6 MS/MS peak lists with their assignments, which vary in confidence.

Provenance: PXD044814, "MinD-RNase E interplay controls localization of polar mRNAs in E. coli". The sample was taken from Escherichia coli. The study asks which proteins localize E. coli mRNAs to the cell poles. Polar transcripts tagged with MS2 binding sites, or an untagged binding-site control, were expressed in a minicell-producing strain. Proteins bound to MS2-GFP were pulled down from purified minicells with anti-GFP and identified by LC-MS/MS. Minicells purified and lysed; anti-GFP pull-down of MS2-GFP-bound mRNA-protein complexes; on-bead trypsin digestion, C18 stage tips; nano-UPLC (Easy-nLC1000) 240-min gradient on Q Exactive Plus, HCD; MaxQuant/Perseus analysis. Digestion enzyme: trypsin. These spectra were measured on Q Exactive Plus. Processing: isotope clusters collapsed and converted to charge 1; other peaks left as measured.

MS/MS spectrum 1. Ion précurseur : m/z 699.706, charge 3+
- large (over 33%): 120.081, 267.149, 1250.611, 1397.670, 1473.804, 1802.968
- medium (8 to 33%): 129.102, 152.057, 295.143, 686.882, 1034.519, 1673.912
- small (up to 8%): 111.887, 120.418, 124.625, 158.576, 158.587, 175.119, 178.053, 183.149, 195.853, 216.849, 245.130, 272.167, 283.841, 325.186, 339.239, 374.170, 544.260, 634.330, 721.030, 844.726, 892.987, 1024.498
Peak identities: [(175.119, "y1 +R"), (1034.519, "y9"), (686.882, "y12++ +PIK"), (1473.804, "y13 +T"), (1673.912, "y15 +TV"), (1802.968, "y16 +E"), (295.143, "b2 +FF"), (892.987, "y16-H2O++"), (267.149, "a2"), (339.239, "PIK internal"), (120.081, "immonium F")]
Rank 1: FFETVTPIKPDATFVTQR
Chance of being right: 90%
Alternatives: none in contention
PTMs: none | Intensity explained: 54%

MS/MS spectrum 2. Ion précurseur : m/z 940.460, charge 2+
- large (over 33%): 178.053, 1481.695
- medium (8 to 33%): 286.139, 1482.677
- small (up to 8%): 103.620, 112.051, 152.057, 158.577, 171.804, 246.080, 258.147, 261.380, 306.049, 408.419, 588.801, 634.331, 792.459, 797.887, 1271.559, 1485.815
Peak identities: [(1271.559, "y11"), (1481.695, "y13 +PL"), (797.887, "y14++ +L"), (286.139, "b3 +ADV"), (258.147, "a3")]
Rank 1: ADVLPLDSNHVNTEEAR
Chance of being right: 60%
Alternatives: none in contention

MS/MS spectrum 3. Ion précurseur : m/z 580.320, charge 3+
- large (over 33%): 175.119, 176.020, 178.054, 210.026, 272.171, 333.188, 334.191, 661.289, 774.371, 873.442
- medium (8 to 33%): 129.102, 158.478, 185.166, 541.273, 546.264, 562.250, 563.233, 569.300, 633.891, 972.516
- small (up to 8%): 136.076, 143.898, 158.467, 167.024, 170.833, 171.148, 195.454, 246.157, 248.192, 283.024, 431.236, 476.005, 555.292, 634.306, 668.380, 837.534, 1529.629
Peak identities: [(175.119, "y1 +R"), (431.236, "y3 +QQ"), (546.264, "y4 +D"), (661.289, "y5 +D"), (774.371, "y6 +I"), (873.442, "y7 +V"), (972.516, "y8 +V"), (569.300, "b5"), (668.380, "b6 +V")]
Rank 1: ILNNNVVVVIDDQQR
Chance of being right: 99%
Alternatives: none in contention
PTMs: none | Intensity explained: 31%

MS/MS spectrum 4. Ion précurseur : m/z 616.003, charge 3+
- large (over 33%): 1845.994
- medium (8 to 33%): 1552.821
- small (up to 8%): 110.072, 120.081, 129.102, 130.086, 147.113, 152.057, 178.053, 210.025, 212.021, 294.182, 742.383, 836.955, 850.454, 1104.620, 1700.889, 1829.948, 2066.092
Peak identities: [(147.113, "y1 +K"), (294.182, "y2 +F"), (1104.620, "y10"), (742.383, "b7"), (1552.821, "b15"), (850.454, "b16++ +F"), (129.102, "y1-H2O"), (130.086, "y1-NH3"), (1845.994, "parent"), (120.081, "immonium F")]
Rank 1: GNRVTVDGEIVRNAAFK
Chance of being right: 60%
Alternatives: none in contention

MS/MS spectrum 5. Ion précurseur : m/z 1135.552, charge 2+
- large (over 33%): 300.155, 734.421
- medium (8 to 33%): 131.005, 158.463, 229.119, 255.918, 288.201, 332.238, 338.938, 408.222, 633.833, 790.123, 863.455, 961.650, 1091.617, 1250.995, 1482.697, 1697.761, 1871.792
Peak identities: [(288.201, "y2 +LR"), (734.421, "y6"), (863.455, "y7 +E"), (1482.697, "y13"), (229.119, "b2 +DL"), (300.155, "b3 +A")]
Rank 1: DLAVSSGSAC[+57.0215]TSASLEPSYVLR
Chance of being right: 90%
Alternatives: none in contention
PTMs: carbamidomethylation on C10 | Intensity explained: 61%

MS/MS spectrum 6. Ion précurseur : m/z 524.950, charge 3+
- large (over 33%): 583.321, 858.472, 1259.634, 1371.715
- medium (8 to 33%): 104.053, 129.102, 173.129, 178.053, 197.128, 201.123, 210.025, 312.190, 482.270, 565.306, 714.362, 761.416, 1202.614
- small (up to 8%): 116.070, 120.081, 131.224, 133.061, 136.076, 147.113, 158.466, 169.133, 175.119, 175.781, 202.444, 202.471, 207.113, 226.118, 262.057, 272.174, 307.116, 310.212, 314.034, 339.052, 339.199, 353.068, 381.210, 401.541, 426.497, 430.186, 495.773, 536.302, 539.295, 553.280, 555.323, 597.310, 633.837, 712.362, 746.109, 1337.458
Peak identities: [(175.119, "y1 +R"), (272.174, "y2 +P"), (495.773, "y8++"), (553.280, "y9++ +D"), (1202.614, "y10 +P"), (1259.634, "y11 +G"), (201.123, "b2 +SL"), (173.129, "a2"), (136.076, "immonium Y")]
Rank 1: SLIGPDGEQYKLPR
Chance of being right: 85%
Alternatives: none in contention
PTMs: none | Intensity explained: 23%
Probable co-eluting peptide: RVPETMPPQLFEK [z=3] - y1 147.113, b4 482.270, b5 583.321, b6 714.362, y6 761.416, y7 858.472